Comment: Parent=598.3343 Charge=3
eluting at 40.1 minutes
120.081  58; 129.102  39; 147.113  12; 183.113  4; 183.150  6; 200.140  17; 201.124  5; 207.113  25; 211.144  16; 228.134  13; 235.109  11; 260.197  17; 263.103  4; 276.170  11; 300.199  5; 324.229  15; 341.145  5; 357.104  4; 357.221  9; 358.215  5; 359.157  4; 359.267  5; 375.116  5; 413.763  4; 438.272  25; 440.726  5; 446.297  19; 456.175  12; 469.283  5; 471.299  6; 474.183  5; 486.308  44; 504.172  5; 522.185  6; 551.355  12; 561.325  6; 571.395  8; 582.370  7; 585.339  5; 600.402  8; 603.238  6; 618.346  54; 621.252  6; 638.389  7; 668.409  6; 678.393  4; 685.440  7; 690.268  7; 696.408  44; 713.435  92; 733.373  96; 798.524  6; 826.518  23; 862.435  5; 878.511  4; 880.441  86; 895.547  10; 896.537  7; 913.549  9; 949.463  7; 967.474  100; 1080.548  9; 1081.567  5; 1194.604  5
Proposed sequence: KFPLINISFDGDSVIK
Chance of being right: 99%
Other candidates: n/a
Molecular formula: C84H133N19O24
Theoretical neutral mass: 1791.9771 Da
Mass error: +2.2 ppm
Backbone bonds with an ion: 13 of 15
Source protein: Dihydrolipoamide acetyltransferase component of pyruvate dehydrogenase complex (Celly_0487, F0R9Z3)
Stretches of unproven order: K1-F2, P3-L4
Peak identities: y1 = 147.113; y2 = 260.197; y3 = 359.267; y4 = 446.297; y5 = 561.325; y6 = 618.346; y7 = 733.373; y8 = 880.441; y8^2 = 440.726; y9 = 967.474; y10 = 1080.548; y11 = 1194.604; b2 = 276.170; b4 = 486.308; b5^2 = 300.199; b6 = 713.435; b6^2 = 357.221; b7 = 826.518; b7^2 = 413.763; b8 = 913.549; y1-H2O = 129.102; y8-H2O = 862.435; y9-H2O = 949.463; b4-NH3 = 469.283; b5-NH3 = 582.370; b6-NH3 = 696.408; b8-H2O = 895.547; a6 = 685.440; a7 = 798.524; int(IS-H2O) = 183.113; int(PL-CO) = 183.150; int(IN-CO) = 200.140; int(IS) = 201.124; int(SF-CO) = 207.113; int(PL) = 211.144; int(IN) = 228.134; int(SF) = 235.109; int(FD) = 263.103; int(PLI) = 324.229; int(FPL) = 358.215; int(GDSV) = 359.157; int(DGDS) = 375.116; int(PLIN) = 438.272; int(FPLI) = 471.299; int(PLINI) = 551.355; int(PLINIS) = 638.389; imm(F) = 120.081

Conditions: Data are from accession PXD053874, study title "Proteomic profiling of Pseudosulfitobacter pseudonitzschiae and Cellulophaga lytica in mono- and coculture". The study's record names Cellulophaga lytica and Pseudosulfitobacter pseudonitzschiae. Sample details: material: cells from agar colonies; medium: RMAR agar (1.2% agar). Proteolysis was carried out with trypsin. Instrument used: Orbitrap Exploris 480. Fragmentation used: HCD.